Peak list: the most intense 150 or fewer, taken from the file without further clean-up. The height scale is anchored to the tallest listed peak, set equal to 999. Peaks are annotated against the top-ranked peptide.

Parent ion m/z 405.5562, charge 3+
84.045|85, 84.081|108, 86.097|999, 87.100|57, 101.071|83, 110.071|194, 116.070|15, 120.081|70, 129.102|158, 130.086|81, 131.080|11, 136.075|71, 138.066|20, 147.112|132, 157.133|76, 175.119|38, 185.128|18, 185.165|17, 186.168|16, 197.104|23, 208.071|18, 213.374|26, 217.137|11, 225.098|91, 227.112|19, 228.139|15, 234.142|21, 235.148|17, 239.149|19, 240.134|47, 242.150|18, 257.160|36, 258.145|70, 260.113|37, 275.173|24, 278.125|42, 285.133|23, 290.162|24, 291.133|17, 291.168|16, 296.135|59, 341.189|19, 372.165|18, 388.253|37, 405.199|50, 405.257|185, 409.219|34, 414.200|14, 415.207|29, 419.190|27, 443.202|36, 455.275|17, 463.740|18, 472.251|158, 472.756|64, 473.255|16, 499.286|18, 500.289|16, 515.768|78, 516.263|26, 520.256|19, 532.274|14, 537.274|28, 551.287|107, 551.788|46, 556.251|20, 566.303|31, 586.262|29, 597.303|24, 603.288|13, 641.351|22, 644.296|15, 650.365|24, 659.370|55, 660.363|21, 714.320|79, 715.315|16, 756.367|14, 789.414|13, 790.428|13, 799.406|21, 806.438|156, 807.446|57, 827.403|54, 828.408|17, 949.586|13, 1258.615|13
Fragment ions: y1 = 147.112 | y2 = 275.173 | y3 = 388.253 | y5 = 659.370 | y6 = 806.438 | y7^2+ = 472.251 | y8^2+ = 515.768 | y9^2+ = 551.287 | b2 = 185.128 | b4 = 409.219 | b7 = 827.403 | b7^2+ = 414.200 | y1-18 = 129.102 | y1-17 = 130.086 | y2-18 = 257.160 | y2-17 = 258.145 | y4-17 = 499.286 | y6-17 = 789.414 | y7-17^2+ = 463.740 | a2 = 157.133 | a7 = 799.406 | int SH-28 = 197.104 | int SH = 225.098 | int QL = 242.150 | int ASH-18 = 278.125 | int HF = 285.133 | int FE(+14.02) = 291.133 | int ASH = 296.135 | int SHF = 372.165 | int FE(+14.02)Q = 419.190 | int ASHF = 443.202 | int FE(+14.02)QL = 532.274 | int HFE(+14.02)Q = 556.251 | immonium Q-17 = 84.045 | immonium K-17 = 84.081 | immonium L/I = 86.097 | immonium Q = 101.071 | immonium H = 110.071 | immonium F = 120.081 | immonium L/I M+1 = 87.100 | y7^2+ M+1 = 472.756 | y7^2+ M+2 = 473.255 | y9^2+ M+1 = 551.788 | y6 M+1 = 807.446 | b7 M+1 = 828.408
Sequences that fit: {"IASHFE(+14.02)QLQK": "highly likely"}
PTMs: methylation on E6; Error: +1.0 ppm; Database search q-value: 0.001; Measured neutral mass: 1213.647 Da; Residues whose order the peaks leave open: E6-Q7

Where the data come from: This sample is of Maribacter sp. MAR_2009_72 origin. Cells pelleted, bead-beating lysis, short SDS-PAGE run, in-gel trypsin digestion, C18 desalting; EASY-nLC 1200 with self-packed C18 column, 85 min gradient, Q Exactive HF data-dependent top 15 acquisition, label-free quantification. Conditions of this sample: strain: MAR_2009_72 (DSM 29384); material: cells; medium: HaHa_100V with 0.3 g/L casamino acids; treatment: galactose; dose: 2 g/L; time: harvest at OD600 0.25. Enzyme used for proteolysis: trypsin. The mass spectrometer used was Q Exactive HF, with HCD as the fragmentation method.